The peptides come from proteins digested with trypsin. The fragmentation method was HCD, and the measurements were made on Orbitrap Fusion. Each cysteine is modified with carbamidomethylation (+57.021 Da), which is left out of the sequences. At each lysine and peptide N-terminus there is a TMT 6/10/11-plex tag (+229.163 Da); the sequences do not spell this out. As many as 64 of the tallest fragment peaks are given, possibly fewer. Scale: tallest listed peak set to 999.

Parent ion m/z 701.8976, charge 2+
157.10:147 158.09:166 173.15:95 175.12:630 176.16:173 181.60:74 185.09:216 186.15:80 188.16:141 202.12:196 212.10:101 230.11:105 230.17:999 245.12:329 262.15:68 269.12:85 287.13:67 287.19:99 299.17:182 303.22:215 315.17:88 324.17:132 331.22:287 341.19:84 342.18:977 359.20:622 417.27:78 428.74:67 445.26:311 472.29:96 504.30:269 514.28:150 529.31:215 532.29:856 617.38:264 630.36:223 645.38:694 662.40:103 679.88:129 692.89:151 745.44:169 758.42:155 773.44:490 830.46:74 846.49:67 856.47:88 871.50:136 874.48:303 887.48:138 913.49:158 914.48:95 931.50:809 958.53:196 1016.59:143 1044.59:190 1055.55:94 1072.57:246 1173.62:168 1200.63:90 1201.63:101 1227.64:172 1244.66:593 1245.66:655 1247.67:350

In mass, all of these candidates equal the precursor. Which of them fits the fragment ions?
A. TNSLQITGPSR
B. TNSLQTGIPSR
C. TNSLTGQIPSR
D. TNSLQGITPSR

Result: B, TNSLQTGIPSR.

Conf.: 99%
Explained peaks: y1 at 175.12 | y2 at 262.15 | y3 at 359.20 | y4 at 472.29 | y5 at 529.31 | y6 at 630.36 | y7 at 758.42 | y8 at 871.50 | y9 at 958.53 | y10 at 1072.57 | b1 at 331.22 | b2 at 445.26 | b3 at 532.29 | b4 at 645.38 | b5 at 773.44 | b6 at 874.48 | b7 at 931.50 | b8 at 1044.59 | y1-17 at 158.09 | y2-17 at 245.12 | y3-18 at 341.19 | y3-17 at 342.18 | y10-17 at 1055.55 | b3-18 at 514.28 | b6-18 at 856.47 | b7-18 at 913.49 | b7-17 at 914.48 | a1 at 303.22 | a2 at 417.27 | a3 at 504.30 | a4 at 617.38 | a5 at 745.44 | a6 at 846.49 | a8 at 1016.59 | prec-18^2+ at 692.89 | int PS-28 at 157.10 | int PS at 185.09 | int QT-28 at 202.12 | int QT-18 at 212.10 | int QT at 230.11 | int QTG-18 at 269.12 | int QTG at 287.13 | int NSL at 315.17 | whole tag at 230.17